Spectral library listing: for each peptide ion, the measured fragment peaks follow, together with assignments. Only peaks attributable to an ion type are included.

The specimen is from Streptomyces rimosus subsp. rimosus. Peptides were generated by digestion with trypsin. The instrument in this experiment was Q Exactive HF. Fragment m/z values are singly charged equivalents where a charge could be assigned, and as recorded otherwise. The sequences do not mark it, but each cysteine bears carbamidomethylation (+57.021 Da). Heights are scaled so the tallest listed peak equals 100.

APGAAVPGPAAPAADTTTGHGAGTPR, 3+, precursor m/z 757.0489
169.098/5 (b2)
175.120/2 (y1)
200.104/1 (internal-GAA)
226.119/15 (b3)
240.135/5 (internal-PAA)
252.136/4 (internal-PGP)
269.161/8 (a4)
272.172/2 (y2)
297.157/27 (b4)
323.173/14 (internal-PGPA)
340.199/7 (a5)
348.183/3 (y7(2+))
351.204/3 (internal-VPGP)
355.162/3 (internal-PAAD)
368.194/17 (b5)
394.209/31 (internal-PGPAA)
396.225/14 (internal-PGAAV)
430.243/2 (y4)
439.268/19 (a6)
449.253/2 (b6-H2O)
467.263/19 (b6)
558.302/6 (y6)
695.359/2 (y7)
752.380/5 (y8)
853.426/9 (y9)
860.468/3 (b11)
954.477/5 (y10)
1055.527/12 (y11)
1170.552/7 (y12)
1241.590/7 (y13)
1312.628/6 (y14)
1391.674/2 (y15-H2O)
1392.662/2 (y15-NH3)
1392.674/2 (y15-H2O M+1)
1409.680/100 (y15)
1480.719/15 (y16)
1551.754/2 (y17)
1648.805/11 (y18)
1784.868/5 (y20-H2O)
1802.881/58 (y20)
1901.953/4 (y21)
Estimated probability: 0.99

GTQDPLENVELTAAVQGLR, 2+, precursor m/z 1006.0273
141.066/6 (b2-H2O)
159.076/4 (b2)
175.120/21 (y1)
183.150/14 (internal-PL-CO)
211.145/12 (internal-PL)
213.086/4 (internal-DP)
244.093/18 (internal-QD)
269.126/8 (b3-H2O)
288.204/4 (y2)
326.172/3 (internal-DPL)
340.187/18 (internal-PLE)
345.226/10 (y3)
384.151/7 (b4-H2O)
402.164/14 (b4)
454.233/12 (internal-QDPL)
455.218/5 (internal-DPLE)
456.251/4 (internal-LENV)
473.285/14 (y4)
553.301/11 (internal-PLENV)
572.353/13 (y5)
612.301/8 (b6)
643.390/21 (y6)
682.347/5 (internal-PLENVE)
714.428/25 (y7)
723.332/6 (b7-H2O)
741.341/15 (b7)
815.476/46 (y8)
838.357/6 (b8-NH3)
855.385/4 (b8)
928.561/44 (y9)
937.435/7 (b9-NH3)
954.453/4 (b9)
1057.605/100 (y10)
1156.674/40 (y11)
1270.715/76 (y12)
1381.760/5 (y13-H2O)
1399.758/49 (y13)
1512.851/14 (y14)
1592.863/3 (y15-NH3)
1609.898/78 (y15)
1724.923/14 (y16)
Estimated probability: 0.99

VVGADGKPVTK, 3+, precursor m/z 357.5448
84.082/54 (K-NH3 immonium)
101.072/60 (internal-GA-CO)
101.108/5 (K immonium)
129.066/46 (internal-GA)
129.103/92 (y1-H2O)
130.087/27 (y1-NH3)
147.113/36 (y1)
157.098/19 (internal-VG)
169.134/5 (internal-PV-CO)
171.150/100 (a2)
173.128/4 (internal-VT-CO)
183.113/3 (internal-VT-H2O)
186.124/21 (internal-GK)
187.072/6 (internal-AD)
197.130/7 (internal-PV)
199.145/16 (b2)
201.124/3 (internal-VT)
228.135/3 (internal-VGA)
230.150/10 (y2-H2O)
244.094/8 (internal-GAD)
248.161/29 (y2)
298.178/10 (internal-PVT)
301.152/4 (internal-DGK)
343.163/3 (internal-VGAD)
347.230/3 (y3)
363.713/3 (y7-H2O(2+))
399.230/3 (y8-H2O(2+))
426.273/8 (y4-H2O)
427.741/5 (y9-H2O(2+))
444.283/78 (y4)
629.401/36 (y6)
744.427/64 (y7)
815.461/20 (y8)
872.486/62 (y9)
971.560/8 (y10)
Estimated probability: 0.99